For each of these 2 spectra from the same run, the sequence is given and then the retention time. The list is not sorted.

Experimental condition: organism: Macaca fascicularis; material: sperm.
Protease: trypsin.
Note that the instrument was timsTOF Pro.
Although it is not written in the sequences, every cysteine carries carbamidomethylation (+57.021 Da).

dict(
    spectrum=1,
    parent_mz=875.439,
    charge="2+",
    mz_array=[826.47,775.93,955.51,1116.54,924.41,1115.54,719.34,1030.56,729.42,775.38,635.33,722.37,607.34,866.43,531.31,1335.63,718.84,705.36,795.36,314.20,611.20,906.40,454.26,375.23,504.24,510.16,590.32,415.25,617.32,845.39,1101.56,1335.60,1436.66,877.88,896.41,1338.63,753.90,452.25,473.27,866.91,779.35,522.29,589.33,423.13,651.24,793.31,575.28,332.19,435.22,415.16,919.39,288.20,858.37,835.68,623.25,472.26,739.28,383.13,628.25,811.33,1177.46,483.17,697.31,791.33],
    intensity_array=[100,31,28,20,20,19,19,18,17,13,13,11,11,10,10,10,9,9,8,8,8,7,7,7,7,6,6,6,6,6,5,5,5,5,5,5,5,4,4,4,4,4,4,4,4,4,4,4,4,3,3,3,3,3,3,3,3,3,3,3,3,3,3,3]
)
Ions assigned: y2 (288.20); b3 (314.20); y3 (375.23); b4 (415.25); int(LTGY) (435.22); int(PPTGV) (452.25); b5-H2O (454.26); int(GYCE) (510.16); y5 (531.31); a6 (607.34); b6-H2O (617.32); b6 (635.33); y13^2+ (718.84); y7 (729.42); y14^2+ (775.38); b7 (795.36); y8 (826.47); parent-H2O^2+ (866.43); a8 (896.41); b8-H2O (906.40); b8 (924.41); y9 (955.51); y10 (1115.54); y10 isotope (1116.54); y12 (1335.63); y13 (1436.66)
Top candidate: SLLTGYCEPPTGVSLR
Chance of being right: 99%
Elution time: 47.8 minutes

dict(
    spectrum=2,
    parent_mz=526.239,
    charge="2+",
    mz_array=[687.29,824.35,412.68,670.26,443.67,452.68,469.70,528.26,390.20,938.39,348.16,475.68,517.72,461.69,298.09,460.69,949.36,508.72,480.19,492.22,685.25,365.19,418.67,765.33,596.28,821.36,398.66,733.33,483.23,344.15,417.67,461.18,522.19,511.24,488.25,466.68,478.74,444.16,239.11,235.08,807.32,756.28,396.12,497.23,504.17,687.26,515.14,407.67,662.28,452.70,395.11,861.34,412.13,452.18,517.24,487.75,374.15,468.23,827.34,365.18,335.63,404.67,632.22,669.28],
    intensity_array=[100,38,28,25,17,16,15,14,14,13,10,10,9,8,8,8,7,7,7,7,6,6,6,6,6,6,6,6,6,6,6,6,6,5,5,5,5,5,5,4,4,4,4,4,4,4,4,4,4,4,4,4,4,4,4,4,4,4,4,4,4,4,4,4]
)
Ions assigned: int(HC) (298.09); y5-NH3^2+ (335.63); y5^2+ (344.15); b3-NH3 (348.16); b3 (365.19); y3 (390.20); int(NHC) (412.13); y6^2+ (412.68); y7-H2O^2+ (460.69); y7-NH3^2+ (461.18); y7^2+ (469.70); parent-H2O^2+ (517.24); parent-NH3^2+ (517.72); b5 (662.28); y5-H2O (669.28); y5-NH3 (670.26); y5 (687.29); y6-NH3 (807.32); y6 (824.35); y7 (938.39)
Top candidate: INHCHTNR
Chance of being right: 95%
Elution time: 3.9 minutes